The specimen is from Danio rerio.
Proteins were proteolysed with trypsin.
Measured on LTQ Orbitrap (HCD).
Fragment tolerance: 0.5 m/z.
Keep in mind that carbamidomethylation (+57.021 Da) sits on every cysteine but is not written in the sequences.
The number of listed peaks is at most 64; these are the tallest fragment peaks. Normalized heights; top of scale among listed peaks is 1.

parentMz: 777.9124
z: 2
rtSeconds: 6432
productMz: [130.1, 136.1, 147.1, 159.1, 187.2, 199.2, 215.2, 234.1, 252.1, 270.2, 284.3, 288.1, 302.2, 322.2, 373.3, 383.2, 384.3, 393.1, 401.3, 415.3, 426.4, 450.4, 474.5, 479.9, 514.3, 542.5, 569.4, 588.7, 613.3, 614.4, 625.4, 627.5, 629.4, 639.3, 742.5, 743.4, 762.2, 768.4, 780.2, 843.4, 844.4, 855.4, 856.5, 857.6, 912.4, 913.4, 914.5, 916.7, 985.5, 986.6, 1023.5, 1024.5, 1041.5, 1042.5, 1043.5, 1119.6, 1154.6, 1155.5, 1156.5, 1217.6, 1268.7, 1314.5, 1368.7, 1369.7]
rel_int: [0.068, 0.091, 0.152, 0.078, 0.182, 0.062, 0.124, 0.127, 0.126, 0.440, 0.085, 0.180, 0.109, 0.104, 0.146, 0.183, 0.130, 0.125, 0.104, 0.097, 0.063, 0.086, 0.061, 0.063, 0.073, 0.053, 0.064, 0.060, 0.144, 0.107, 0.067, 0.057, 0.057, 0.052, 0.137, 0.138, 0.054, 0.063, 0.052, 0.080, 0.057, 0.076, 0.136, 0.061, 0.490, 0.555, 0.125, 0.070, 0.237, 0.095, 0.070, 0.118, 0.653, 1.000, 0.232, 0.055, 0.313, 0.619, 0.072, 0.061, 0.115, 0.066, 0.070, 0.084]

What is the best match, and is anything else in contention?
VSTLIEGLEYQFR, probability 0.99

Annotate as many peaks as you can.
- 136.1: imm(Y)
- 159.1: a2
- 187.2: b2
- 270.2: b3-H2O
- 288.1: b3
- 322.2: y2
- 373.3: a4
- 383.2: b4-H2O
- 401.3: b4
- 450.4: y3
- 514.3: b5
- 613.3: y4
- 742.5: y5
- 855.4: y6
- 912.4: y7
- 1023.5: y8-H2O
- 1024.5: y8-NH3
- 1041.5: y8
- 1154.6: y9
- 1368.7: y11

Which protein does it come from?
Titin isoform X1 (ttn.2, A0AC58GHF7), residues 27597 to 27609.